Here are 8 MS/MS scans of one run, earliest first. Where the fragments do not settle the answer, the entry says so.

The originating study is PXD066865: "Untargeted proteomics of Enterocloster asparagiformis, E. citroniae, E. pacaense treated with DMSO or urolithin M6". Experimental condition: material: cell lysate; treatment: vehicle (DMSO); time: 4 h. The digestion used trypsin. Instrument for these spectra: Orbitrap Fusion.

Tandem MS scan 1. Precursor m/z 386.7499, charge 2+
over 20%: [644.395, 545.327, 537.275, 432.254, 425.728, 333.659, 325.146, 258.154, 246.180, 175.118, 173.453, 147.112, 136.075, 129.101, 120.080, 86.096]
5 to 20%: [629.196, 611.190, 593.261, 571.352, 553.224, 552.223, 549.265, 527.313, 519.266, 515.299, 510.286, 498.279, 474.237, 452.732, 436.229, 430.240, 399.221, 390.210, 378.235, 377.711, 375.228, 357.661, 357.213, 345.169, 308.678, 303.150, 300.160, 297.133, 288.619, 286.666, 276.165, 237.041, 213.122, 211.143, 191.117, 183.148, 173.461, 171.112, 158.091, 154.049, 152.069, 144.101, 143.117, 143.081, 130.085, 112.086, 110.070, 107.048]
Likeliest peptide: KVGIEVK, probability 85%
Assigned peaks:
| m/z | ion |
|---|---|
| 86.10 | imm. L/I |
| 129.10 | y1-H2O |
| 130.09 | y1-NH3 |
| 147.11 | y1 |
| 211.14 | b2-NH3 |
| 246.18 | y2 |
| 357.21 | y3-H2O |
| 378.24 | precursor-NH3^2 |
| 399.22 | internal VGIE |
| 510.29 | b5-NH3 |
| 527.31 | b5 |
| 545.33 | y5 |
| 644.40 | y6 |

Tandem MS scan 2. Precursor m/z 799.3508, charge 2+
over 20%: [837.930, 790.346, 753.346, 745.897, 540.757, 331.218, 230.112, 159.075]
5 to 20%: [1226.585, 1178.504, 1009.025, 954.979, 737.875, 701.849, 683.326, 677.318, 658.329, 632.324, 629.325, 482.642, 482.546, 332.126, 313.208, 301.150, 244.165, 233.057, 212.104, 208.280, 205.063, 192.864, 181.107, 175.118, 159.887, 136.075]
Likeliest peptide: C[+58.0055]AVADSC[+58.0055]SVSLDRR, probability 85%
Assigned peaks:
| m/z | ion |
|---|---|
| 175.12 | y1 |
| 205.06 | a2 |
| 233.06 | b2 |
| 313.21 | y2-H2O |
| 331.22 | y2 |
| 332.13 | b3 |
| 540.76 | y9^2 |
| 683.33 | y12^2 |
| 790.35 | precursor-H2O^2 |
| 1178.50 | y10-NH3 |

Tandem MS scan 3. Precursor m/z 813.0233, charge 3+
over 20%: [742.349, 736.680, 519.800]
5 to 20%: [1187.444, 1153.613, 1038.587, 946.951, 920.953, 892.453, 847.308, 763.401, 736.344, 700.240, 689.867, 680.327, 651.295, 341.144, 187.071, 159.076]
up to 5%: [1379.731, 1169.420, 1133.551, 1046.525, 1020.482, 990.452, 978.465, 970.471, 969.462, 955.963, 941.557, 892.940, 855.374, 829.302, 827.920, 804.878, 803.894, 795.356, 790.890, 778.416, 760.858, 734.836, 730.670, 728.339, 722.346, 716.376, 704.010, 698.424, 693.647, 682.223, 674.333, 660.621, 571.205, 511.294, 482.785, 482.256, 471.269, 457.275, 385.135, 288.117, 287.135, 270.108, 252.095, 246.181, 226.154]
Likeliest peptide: no confident match

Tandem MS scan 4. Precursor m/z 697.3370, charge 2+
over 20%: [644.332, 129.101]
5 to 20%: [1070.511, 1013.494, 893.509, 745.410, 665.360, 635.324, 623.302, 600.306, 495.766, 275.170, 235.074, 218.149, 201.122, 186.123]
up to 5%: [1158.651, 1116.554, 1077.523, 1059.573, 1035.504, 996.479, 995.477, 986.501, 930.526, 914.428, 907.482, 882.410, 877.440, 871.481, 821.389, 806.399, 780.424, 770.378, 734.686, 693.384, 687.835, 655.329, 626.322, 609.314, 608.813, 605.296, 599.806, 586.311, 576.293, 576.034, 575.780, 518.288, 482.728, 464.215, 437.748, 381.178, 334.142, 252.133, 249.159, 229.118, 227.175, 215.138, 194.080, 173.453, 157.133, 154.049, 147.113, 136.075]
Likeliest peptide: no confident match

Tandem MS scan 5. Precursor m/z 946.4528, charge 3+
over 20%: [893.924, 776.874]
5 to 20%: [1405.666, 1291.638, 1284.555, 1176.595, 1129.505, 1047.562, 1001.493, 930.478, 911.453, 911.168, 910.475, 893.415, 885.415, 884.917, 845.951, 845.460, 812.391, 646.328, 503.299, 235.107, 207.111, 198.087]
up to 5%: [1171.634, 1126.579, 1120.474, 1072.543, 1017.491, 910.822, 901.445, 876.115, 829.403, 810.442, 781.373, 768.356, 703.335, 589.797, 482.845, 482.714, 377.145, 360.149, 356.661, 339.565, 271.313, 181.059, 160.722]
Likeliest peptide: no reliable match

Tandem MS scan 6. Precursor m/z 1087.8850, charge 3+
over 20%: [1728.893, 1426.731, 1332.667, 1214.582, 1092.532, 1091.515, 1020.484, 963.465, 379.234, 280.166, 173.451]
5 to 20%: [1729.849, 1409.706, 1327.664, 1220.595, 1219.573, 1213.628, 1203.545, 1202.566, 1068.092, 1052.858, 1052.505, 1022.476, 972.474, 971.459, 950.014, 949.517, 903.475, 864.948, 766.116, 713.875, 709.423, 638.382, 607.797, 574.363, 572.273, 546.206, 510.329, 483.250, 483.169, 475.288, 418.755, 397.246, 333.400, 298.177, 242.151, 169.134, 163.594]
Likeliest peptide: no confident match

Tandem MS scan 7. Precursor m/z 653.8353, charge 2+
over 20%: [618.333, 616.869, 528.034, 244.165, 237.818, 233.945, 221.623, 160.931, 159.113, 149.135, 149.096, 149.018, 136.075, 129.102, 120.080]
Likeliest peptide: KM(+15.99)SVWGIMNPK, probability 30%; KMSVWGIM(+15.99)NPK, probability 25%
Assigned peaks (top candidate):
| m/z | ion |
|---|---|
| 129.10 | y1-H2O |
| 244.17 | y2 |

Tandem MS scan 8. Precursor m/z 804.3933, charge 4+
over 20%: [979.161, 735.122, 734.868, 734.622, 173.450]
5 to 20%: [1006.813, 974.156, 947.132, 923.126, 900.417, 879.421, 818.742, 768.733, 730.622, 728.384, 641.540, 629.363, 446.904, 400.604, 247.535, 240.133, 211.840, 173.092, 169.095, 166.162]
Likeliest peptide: unknown